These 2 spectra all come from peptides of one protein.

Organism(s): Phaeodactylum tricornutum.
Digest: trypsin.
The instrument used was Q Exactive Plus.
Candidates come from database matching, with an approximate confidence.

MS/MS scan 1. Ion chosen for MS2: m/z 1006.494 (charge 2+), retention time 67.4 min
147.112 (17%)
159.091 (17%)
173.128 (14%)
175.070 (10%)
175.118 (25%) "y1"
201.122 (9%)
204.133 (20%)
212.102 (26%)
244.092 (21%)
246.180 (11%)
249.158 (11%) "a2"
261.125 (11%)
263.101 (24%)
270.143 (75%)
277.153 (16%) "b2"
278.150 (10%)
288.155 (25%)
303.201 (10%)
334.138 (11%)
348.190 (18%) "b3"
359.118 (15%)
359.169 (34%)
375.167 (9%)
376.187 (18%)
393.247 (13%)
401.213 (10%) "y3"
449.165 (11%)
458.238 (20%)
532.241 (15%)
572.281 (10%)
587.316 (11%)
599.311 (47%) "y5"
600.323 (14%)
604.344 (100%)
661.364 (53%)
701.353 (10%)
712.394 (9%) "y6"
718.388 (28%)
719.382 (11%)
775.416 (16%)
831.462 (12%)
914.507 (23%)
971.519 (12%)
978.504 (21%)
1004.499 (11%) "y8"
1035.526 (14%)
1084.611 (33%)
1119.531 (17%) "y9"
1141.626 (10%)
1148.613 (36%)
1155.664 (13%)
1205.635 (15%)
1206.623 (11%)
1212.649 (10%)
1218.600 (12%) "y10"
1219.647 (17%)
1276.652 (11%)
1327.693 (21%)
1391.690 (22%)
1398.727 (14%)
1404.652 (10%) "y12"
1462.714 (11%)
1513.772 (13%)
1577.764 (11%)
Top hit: IYALM(ox)DAVDEYIPTPER
Posterior probability: 90%
Competing matches: -

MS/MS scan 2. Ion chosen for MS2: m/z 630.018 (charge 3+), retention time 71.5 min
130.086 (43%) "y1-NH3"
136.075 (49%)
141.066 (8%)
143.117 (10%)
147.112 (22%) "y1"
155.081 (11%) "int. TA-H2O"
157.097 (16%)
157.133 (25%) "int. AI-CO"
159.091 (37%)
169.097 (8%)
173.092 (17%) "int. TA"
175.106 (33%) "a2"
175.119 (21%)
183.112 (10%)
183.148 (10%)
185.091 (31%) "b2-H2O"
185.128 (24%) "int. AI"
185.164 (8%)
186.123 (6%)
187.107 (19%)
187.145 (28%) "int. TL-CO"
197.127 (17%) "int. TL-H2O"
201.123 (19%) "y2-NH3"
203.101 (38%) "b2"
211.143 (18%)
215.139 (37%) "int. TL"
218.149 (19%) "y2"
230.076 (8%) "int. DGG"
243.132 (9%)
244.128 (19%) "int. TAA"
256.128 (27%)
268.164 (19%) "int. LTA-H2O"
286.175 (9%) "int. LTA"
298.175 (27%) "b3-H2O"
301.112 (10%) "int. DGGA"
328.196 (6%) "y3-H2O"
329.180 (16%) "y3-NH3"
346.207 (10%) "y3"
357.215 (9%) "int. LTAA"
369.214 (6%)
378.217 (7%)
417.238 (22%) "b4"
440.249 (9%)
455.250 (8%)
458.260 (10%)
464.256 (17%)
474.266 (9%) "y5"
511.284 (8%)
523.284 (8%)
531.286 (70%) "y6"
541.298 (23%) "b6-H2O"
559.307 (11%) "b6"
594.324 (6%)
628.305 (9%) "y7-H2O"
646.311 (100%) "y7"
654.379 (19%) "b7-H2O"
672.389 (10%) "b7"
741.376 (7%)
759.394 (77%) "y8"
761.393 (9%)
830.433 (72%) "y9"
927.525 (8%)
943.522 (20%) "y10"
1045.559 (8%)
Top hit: TTLTAAITATLALDGGAQAK
Posterior probability: 99%
Competing matches: -

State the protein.
Elongation factor Tu, chloroplastic (tufA, A0T0K6).

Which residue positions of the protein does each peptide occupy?
TTLTAAITATLALDGGAQAK (26-45), IYALMDAVDEYIPTPER (199-215).

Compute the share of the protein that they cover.
Covered residues: 37/409 (9%).